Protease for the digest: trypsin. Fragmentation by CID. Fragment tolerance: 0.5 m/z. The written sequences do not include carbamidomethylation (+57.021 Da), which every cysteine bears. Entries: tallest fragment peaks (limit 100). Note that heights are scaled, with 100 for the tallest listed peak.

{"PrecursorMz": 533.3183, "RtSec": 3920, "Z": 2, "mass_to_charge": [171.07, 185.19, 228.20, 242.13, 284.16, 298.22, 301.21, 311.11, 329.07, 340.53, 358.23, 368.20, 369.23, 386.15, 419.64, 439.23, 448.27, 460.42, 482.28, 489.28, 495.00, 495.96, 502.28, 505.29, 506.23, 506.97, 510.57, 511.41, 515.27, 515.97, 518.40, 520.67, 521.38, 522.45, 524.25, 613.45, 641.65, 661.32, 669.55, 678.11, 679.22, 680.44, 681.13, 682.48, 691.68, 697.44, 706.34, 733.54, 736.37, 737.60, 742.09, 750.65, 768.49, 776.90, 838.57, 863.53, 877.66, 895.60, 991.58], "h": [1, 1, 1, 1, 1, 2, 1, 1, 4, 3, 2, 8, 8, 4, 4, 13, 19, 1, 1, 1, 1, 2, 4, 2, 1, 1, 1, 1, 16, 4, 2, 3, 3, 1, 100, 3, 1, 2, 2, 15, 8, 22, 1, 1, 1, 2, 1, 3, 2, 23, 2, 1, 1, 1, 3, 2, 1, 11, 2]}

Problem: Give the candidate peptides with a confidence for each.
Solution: GLGTGPTIALR[+10.0083]
Certainty: very high

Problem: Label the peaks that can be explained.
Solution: 524.25 is prec-H2O++, 737.60 is y7, 680.44 is y6, 448.27 is y9++, 439.23 is y9-H2O++, 895.60 is y9, 369.23 is y3, 368.20 is b5-H2O, 386.15 is b5, 419.64 is y8++, 329.07 is b4, 838.57 is y8, 298.22 is y2, 358.23 is a5, 697.44 is b8

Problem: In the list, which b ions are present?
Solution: b4, b5 and b8.

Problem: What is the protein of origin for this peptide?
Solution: Peptidase M20 dimerisation domain-containing protein (NWMN_0511, A0A0H3K762), residues 68 to 78.

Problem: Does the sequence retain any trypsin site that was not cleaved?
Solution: Count: 0.